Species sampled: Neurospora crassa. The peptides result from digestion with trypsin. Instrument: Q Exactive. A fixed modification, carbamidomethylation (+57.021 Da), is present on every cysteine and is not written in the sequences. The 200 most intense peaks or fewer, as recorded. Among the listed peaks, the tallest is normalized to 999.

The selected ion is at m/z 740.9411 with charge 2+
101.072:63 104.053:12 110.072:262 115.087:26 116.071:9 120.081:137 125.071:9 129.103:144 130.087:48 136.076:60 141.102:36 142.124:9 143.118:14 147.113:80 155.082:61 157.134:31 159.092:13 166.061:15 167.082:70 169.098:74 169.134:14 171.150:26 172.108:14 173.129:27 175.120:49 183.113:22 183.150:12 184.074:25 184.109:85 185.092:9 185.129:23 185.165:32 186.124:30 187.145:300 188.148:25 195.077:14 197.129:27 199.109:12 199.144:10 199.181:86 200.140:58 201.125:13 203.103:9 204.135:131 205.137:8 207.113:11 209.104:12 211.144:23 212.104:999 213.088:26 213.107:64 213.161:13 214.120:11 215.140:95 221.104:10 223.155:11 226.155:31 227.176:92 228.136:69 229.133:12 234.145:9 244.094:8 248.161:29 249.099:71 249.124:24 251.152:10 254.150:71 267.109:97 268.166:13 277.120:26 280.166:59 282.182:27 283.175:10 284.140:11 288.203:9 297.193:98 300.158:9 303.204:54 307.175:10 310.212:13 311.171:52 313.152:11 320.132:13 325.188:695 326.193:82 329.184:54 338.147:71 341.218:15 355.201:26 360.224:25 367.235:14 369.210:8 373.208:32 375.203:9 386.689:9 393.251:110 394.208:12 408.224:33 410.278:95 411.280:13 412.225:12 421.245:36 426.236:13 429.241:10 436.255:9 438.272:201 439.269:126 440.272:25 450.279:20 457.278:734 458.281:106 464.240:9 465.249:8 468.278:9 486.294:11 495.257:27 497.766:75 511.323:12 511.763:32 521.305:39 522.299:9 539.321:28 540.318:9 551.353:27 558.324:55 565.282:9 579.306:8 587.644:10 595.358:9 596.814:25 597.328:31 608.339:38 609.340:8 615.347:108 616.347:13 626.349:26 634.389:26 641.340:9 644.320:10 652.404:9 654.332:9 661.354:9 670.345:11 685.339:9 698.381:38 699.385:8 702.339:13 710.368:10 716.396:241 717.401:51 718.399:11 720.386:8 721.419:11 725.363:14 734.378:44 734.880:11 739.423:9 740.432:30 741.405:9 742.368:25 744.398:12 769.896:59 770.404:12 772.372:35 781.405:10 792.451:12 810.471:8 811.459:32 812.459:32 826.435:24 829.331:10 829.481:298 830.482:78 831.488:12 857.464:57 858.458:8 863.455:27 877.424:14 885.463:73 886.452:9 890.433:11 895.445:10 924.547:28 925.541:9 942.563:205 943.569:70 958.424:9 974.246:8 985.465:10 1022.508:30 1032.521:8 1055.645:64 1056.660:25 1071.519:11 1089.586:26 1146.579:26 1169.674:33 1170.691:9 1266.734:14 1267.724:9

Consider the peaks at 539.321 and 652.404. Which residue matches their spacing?
Gap: 113.083 | Match: leucine or isoleucine (L/I) | Residue mass: 113.084

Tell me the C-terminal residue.
The residue is lysine (K).

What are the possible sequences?
TLPNIIITGTPGVGK (confident)

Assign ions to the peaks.
457.278 y5, 325.188 int. LPN, 187.145 a2, 829.481 y9, 716.396 y8, 942.563 y10, 438.272 int. LPNI, 129.103 y1-H2O, 204.135 y2, 615.347 y7, 458.281 y5 M+1, 215.140 b2, 326.193 int. LPN M+1, 147.113 y1, 830.482 y9 M+1, 254.150 int. PGV, 943.569 y10 M+1, 1055.645 y11, 558.324 y6, 303.204 y3, 311.171 int. PGVG, 717.401 y8 M+1, 130.087 y1-NH3, 521.305 b5-H2O, 698.381 y8-H2O, 408.224 b4-H2O, 1169.674 y12, 812.459 y9-NH3, 811.459 y9-H2O, 373.208 int. ITGT, 597.328 y7-H2O, 186.124 y2-H2O, 924.547 y10-H2O, 539.321 b5, 197.129 b2-H2O, 551.353 int. PNIII, 634.389 b6-H2O, 355.201 int. TPGV, 360.224 y4, 188.148 a2 M+1, 341.218 int. NII, 1266.734 y13, 616.347 y7 M+1, 426.236 b4, 511.323 a5, 831.488 y9 M+2, 214.120 int. GVG, 718.399 y8 M+2, 313.152 int. GTPG, 652.404 b6, 522.299 b5-NH3, 205.137 y2 M+1, 699.385 y8-H2O M+1

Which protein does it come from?
Adenylate kinase isoenzyme 6 homolog (NCU10220, A7UWZ4), residues 4 to 18.

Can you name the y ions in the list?
y1, y2, y3, y4, y5, y6, y7, y8, y9, y10, y11, y12 and y13.

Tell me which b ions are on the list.
b2, b4, b5 and b6.

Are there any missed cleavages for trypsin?
It has none.